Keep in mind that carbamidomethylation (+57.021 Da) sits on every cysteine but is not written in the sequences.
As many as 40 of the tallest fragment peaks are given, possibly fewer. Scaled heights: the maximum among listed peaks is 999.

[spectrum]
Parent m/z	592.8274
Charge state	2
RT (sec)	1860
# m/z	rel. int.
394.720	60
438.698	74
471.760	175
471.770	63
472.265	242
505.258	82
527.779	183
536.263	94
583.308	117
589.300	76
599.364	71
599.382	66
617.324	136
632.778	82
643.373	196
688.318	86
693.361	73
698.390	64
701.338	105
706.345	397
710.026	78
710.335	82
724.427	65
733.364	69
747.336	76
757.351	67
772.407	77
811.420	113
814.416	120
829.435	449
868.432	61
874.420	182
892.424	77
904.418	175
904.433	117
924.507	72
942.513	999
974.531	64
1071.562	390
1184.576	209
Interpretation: LEIGERPWGK - firm
Modified residues: none
Formula: C54H85N15O15
Precursor error: +4.5 ppm
Explained intensity: 45%
Bond coverage: 6 of 9
Measured neutral mass: 1183.640 Da
Ion assignments: y8++ 471.760, y9-NH3++ 527.779, y5 643.373, b6 698.390, y6 772.407, y7-H2O 811.420, y7 829.435, y8-H2O 924.507, y8 942.513, y9 1071.562

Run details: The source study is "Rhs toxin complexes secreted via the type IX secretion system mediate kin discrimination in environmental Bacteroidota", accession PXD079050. Sample origin: Chryseobacterium nematophagum. Recorded for this sample: material: culture supernatant (secreted proteins); time: overnight culture; extract: TCA precipitation. Digestion was done with trypsin. Acquisition instrument: timsTOF HT.